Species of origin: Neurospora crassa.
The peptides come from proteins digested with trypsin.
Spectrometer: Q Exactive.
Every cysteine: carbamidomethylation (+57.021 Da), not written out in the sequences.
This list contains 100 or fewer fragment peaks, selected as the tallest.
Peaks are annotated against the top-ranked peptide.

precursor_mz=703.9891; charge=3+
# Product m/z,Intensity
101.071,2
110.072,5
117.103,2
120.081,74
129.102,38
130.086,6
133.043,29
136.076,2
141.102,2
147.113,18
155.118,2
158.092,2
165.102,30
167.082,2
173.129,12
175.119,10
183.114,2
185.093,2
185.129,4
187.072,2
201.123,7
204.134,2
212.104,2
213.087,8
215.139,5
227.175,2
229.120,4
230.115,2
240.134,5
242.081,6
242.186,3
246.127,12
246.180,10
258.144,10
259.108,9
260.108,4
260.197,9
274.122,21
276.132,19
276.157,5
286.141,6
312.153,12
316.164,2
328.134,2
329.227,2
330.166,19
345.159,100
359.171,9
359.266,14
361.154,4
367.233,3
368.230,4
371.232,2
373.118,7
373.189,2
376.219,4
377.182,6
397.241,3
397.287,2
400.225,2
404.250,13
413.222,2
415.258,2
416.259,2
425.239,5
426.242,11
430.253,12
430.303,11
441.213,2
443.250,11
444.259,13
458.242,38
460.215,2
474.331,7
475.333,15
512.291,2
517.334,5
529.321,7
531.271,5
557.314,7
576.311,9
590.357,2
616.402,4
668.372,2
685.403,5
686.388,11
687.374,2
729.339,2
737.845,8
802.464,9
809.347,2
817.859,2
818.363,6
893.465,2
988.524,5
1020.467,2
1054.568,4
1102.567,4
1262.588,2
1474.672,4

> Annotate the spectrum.
101.071 → imm(Q)
120.081 → imm(F)
129.102 → y1-H2O
130.086 → y1-NH3
133.043 → imm(C(cam))
147.113 → y1
258.144 → y2-H2O
259.108 → b2-NH3
276.132 → b2
276.157 → y2
286.141 → int(GEV)
359.171 → b3-H2O
361.154 → int(TVC)
373.118 → int(CPD)
377.182 → b3
404.250 → y3
458.242 → b4-H2O
517.334 → y4
616.402 → y5
729.339 → y13-NH3 2+
737.845 → y13 2+
802.464 → y7
809.347 → y14-NH3 2+
817.859 → y14 2+
988.524 → y9
1102.567 → y10
1262.588 → y11
1474.672 → y13

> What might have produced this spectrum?
FQTVCPDCNGEGEVIKEK
Chance of being right: 0.99

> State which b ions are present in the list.
b2 and b3.

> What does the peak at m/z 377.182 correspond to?
The signal at m/z 377.182 is annotated b3: the first 3 residues (FQT), charge 1+.

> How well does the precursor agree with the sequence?
Error -2.5 ppm vs. calculated m/z 703.9908.